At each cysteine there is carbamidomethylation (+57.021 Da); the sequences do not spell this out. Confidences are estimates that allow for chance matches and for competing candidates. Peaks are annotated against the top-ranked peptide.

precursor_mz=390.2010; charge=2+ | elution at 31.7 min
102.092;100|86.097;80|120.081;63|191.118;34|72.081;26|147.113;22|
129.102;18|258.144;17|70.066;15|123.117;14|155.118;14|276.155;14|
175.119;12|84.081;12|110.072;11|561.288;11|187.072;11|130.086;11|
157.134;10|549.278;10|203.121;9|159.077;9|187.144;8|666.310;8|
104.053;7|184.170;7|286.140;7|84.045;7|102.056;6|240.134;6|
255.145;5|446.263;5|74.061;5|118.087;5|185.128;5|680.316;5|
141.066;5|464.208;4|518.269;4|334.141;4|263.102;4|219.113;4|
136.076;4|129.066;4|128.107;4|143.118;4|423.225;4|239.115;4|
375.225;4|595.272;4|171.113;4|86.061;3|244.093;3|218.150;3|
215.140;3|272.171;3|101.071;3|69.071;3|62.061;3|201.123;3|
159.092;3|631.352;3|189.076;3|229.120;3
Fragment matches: 147.113 [y1] | 276.155 [y2] | 375.225 [y3] | 446.263 [y4] | 561.288 [y5] | 219.113 [b2] | 334.141 [b3] | 129.102 [y1-H2O] | 130.086 [y1-NH3] | 258.144 [y2-H2O] | 191.118 [a2] | 286.140 [int. DAV] | 72.081 [imm. V] | 84.045 [imm. E-H2O] | 84.081 [imm. K-NH3] | 102.056 [imm. E] | 120.081 [imm. F]
Top hit: AFDAVEK (strong)
Molecular formula: C35H54N8O12 | Calculated mass: 778.3861 Da | Explained intensity: 37% | Backbone bonds with an ion: 5 of 6 | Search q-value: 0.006 | From protein: Uncharacterized oxidoreductase F53C11.3 (decr-1.1, Q93761) | Residues: 94-100 | Protein's organism: Caenorhabditis elegans | Measured neutral mass: 778.387 Da | Order not fixed by the main ion series: A1-F2

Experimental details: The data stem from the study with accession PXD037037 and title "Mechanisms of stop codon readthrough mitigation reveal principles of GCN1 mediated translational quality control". Species in the dataset: Caenorhabditis elegans and Homo sapiens. Proteins were digested with trypsin. Data were collected with HCD fragmentation on Q Exactive HF.